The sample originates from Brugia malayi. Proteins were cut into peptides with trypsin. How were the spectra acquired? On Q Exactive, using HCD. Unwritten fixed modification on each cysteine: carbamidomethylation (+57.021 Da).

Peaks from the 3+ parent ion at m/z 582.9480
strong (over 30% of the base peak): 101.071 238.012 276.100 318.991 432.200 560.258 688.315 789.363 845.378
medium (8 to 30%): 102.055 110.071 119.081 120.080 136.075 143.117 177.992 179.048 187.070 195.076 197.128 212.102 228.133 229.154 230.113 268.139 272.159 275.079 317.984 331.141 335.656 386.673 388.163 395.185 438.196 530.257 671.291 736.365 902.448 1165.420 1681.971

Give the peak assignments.
276.100: y(2)
789.363: y(6)
688.315: y(5)
560.258: y(4)
845.378: b(8)
432.200: y(3)
101.071: immonium Q
530.257: y(13)^3
179.048: y(1)
230.113: internal TQ
395.185: y(6)^2
671.291: y(5)-NH3
275.079: internal NC
228.133: internal IN
388.163: internal INC
902.448: y(7)
187.070: internal GE
736.365: b(13)^2
102.055: immonium E
272.159: b(3)
331.141: internal CLG
212.102: internal TQ-H2O
386.673: y(6)-NH3^2

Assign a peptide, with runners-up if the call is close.
TGINCLGEITQQRPC [very strong, 99%]